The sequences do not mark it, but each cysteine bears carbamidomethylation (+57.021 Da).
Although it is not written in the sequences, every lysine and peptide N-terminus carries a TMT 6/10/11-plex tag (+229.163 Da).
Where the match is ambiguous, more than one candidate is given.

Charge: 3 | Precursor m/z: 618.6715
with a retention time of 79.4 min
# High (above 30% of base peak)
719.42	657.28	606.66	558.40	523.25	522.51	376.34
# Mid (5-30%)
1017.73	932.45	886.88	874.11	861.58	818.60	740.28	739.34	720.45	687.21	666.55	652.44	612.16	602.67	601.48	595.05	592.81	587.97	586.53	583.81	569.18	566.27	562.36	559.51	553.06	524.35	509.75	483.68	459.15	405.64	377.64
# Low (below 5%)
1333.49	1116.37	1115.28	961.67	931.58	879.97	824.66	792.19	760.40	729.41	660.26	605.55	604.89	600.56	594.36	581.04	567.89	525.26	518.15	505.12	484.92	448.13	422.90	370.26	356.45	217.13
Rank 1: NDFIPDLASEFK (high, 99%)
Modifications: only the fixed ones; Elemental formula: C80[13C]8H134N16[15N]2O25; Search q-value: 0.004; Protein: Centrosomal P4.1-associated protein (CPAP, Q9HC77); Location: 123-134; Taxon: Homo sapiens; Measured neutral mass: 1852.993 Da; Residues whose order the peaks leave open: N1-D2, F3-I4, P5-D6
Ions assigned:
376.34 → y1
523.25 → y2
652.44 → y3
739.34 → y4
370.26 → y4^2+
405.64 → y5^2+
459.15 → b2
719.42 → b4
931.58 → b6
522.51 → b7^2+
558.40 → b8^2+
666.55 → b10^2+
592.81 → b9-18^2+
657.28 → b10-18^2+
524.35 → y2 isotope
720.45 → b4 isotope

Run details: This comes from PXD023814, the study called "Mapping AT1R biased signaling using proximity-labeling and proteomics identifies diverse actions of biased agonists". Biological source: Homo sapiens. Conditions of this sample: material: cells (streptavidin-enriched proximity-labeled proteins); genotype: doxycycline-inducible AT1R-APEX overexpression; extract: biotin-streptavidin enrichment; method: TMT multiplexed labeling, Orbitrap. The digesting enzyme was trypsin. Fragmentation technique: CID. Fragment masses are of low resolution, good to about 0.5 m/z.